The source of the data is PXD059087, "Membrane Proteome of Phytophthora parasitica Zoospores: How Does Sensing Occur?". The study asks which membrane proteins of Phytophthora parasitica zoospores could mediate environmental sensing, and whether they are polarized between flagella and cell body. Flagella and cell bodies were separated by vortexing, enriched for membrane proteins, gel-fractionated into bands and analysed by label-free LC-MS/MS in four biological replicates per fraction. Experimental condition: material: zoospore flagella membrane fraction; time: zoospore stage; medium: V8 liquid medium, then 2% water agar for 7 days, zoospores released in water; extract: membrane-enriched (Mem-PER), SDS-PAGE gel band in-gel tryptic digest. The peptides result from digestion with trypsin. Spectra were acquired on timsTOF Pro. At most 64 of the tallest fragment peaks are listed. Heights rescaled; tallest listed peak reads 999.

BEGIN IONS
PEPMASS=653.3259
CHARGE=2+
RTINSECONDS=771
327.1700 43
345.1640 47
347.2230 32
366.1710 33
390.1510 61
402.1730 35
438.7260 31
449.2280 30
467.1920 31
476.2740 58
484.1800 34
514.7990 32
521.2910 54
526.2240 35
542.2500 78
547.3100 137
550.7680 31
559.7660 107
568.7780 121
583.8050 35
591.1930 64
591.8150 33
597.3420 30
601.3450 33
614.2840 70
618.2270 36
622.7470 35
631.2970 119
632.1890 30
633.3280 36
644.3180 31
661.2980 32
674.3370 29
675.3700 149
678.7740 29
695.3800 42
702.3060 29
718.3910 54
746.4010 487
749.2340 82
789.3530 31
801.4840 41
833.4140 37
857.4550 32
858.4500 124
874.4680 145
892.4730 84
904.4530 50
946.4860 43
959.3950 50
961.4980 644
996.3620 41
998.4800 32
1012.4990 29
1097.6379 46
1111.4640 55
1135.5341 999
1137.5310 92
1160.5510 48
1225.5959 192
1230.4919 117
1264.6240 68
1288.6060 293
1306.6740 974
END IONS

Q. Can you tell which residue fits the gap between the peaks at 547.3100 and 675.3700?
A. The observed gap, 128.0600, agrees with the residue mass of glutamine (Q), 128.0586.

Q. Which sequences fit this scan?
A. GLC(pam)SQAQAESLK
Confidence: 90%

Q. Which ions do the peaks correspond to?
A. {"345.1640": "b3", "347.2230": "y3", "476.2740": "y4", "547.3100": "y5", "559.7660": "y10-NH3^2+", "631.2970": "b6", "644.3180": "p-H2O^2+", "675.3700": "y6", "746.4010": "y7", "874.4680": "y8", "961.4980": "y9", "1135.5341": "y10"}

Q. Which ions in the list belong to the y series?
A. y3, y4, y5, y6, y7, y8, y9 and y10.

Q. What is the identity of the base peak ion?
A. The m/z 1135.5341 peak is y10, meaning the last 10 residues (CSQAQAESLK), charge 1+.

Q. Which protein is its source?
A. 40S ribosomal protein S3 (AM587_10010270, A0A0W8DYD6), residues 95 to 106; it is shared, with other genes numbering 1.

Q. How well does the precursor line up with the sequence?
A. Calculation gives m/z 653.3270, hence an error of -1.7 ppm.